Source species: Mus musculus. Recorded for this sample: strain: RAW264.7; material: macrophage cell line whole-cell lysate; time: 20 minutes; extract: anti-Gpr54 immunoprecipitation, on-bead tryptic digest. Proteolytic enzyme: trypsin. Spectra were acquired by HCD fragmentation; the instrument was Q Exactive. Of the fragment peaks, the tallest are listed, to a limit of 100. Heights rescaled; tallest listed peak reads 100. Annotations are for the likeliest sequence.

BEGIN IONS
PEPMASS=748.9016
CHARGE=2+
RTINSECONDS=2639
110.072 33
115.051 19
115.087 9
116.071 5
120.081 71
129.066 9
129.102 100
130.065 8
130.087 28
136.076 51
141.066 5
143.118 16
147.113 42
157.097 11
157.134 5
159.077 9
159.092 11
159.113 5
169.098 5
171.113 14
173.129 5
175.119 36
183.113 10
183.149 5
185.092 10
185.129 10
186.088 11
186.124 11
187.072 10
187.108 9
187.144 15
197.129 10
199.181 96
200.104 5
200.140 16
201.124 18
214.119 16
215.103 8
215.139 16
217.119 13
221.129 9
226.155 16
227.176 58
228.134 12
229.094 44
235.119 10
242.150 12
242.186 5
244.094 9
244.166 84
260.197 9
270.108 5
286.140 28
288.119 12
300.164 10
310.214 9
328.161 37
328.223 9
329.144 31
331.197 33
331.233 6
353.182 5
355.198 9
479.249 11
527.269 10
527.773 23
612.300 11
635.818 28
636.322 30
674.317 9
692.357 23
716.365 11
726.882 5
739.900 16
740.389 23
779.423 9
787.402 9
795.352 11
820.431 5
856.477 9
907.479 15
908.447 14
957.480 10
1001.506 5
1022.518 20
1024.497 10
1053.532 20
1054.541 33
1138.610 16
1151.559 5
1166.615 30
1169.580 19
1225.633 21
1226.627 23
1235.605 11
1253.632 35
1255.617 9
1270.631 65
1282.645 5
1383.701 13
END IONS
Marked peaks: 147.113 = y1 +K, 244.166 = y2 +P, 331.197 = y3 +S, 779.423 = y7, 907.479 = y8 +Q, 1022.518 = y9 +D, 1169.580 = y10 +F, 1270.631 = y11 +T, 635.818 = y11(2+), 1383.701 = y12 +L, 692.357 = y12(2+), 227.176 = b2 +IL, 328.223 = b3 +T, 1166.615 = b10, 1253.632 = b11 +S, 129.102 = y1-H2O, 130.087 = y1-NH3, 226.155 = y2-H2O, 1151.559 = y10-H2O, 310.214 = b3-H2O, 1235.605 = b11-H2O, 199.181 = a2, 1138.610 = a10, 739.900 = precursor-H2O(2+), 740.389 = precursor-NH3(2+), 120.081 = immonium F, 636.322 = y11(2+) isotope
Possible identities:
- ILTFDQLALESPK + a sodium ion in place of a proton (+21.982 Da) (site open) (good)
Protein: Large ribosomal subunit protein eL18 (Rpl18, P35980)
Location: 120-132
Precursor neutral mass: 1495.789 Da